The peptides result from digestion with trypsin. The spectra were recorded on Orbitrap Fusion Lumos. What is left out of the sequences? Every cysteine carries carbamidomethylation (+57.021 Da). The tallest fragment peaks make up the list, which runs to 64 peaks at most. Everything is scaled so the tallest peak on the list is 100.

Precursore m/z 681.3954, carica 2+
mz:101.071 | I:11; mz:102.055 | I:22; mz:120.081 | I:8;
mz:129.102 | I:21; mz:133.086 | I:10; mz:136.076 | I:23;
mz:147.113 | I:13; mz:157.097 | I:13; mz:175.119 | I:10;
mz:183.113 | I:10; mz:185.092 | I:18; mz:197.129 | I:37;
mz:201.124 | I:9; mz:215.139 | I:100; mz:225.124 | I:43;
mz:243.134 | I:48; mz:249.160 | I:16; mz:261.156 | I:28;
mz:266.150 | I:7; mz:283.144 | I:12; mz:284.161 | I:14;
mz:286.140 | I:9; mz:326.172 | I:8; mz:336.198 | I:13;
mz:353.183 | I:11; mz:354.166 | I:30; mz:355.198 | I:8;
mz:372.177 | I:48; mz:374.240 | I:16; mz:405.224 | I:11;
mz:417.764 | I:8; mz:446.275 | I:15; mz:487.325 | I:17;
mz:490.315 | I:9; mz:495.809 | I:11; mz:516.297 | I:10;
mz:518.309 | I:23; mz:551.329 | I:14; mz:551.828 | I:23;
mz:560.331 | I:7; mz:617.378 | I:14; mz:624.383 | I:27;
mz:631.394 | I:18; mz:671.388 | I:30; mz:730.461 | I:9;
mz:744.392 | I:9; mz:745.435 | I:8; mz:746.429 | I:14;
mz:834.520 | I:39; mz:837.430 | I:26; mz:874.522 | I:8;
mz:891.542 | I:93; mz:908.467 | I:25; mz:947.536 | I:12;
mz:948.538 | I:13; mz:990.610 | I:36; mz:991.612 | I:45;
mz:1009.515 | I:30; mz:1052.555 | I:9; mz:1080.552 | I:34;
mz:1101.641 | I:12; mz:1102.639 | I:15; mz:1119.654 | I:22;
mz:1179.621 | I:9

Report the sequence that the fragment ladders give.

At charge 2+, a precursor m/z of 681.3954 gives a neutral mass of 1360.776 Da.

y ions read from the C-terminal end; the starting point is water plus a proton (19.018):
y1 147.113: +128.095 = K
y2 261.156: +114.043 = N
y3 374.240: +113.084 = L/I
y4 487.325: +113.085 = L/I
y5 624.383: +137.058 = H
y7 834.520: +210.137 = a gap, perhaps L/I + P
y8 891.542: +57.022 = G
y9 990.610: +99.068 = V
y10 1119.654: +129.044 = a gap consistent with E
Intact peptide (MH+) less the final y ion: 242.13 = a gap, perhaps E + L/I, or K + N

Series: b; read from: N-terminus; start: a proton (1.007):
b2 243.134: +242.127 = a gap, perhaps E + L/I, or K + N
b3 372.177: +129.043 = a gap consistent with E
b? 1101.641: +729.464 = a gap that this step does not resolve
Gap from the last b ion to MH+ - H2O: 242.13 = a gap, perhaps E + L/I, or K + N

These singly charged ions give only part of the sequence: (242.127 Da)(129.043 Da)VG(210.137 Da)HLLNK. Mass does not tell L from I, so L stands for either.

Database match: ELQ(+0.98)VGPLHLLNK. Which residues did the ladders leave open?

242.127: EL, 242.127 by calculation
129.043: Q(+0.98), 129.043 by calculation
210.137: PL, 210.137 by calculation
The peptide's calculated mass is 1360.771 Da.

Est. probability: 99%
Identified fragments: 102.055 (a_1); 129.102 (y_1-H2O); 147.113 (y_1); 157.097 (internal VG); 215.139 (a_2); 225.124 (b_2-H2O); 243.134 (b_2); 261.156 (y_2); 286.140 (internal Q(+0.98)VG); 354.166 (b_3-H2O); 372.177 (b_3); 374.240 (y_3); 405.224 (internal GPLH); 417.764 (y_7++); 446.275 (y_8++); 487.325 (y_4); 495.809 (y_9++); 560.331 (y_10++); 624.383 (y_5); 834.520 (y_7); 874.522 (y_8-NH3); 891.542 (y_8); 990.610 (y_9); 991.612 (y_9 iso1); 1101.641 (b_10); 1102.639 (b_10 iso1); 1119.654 (y_10)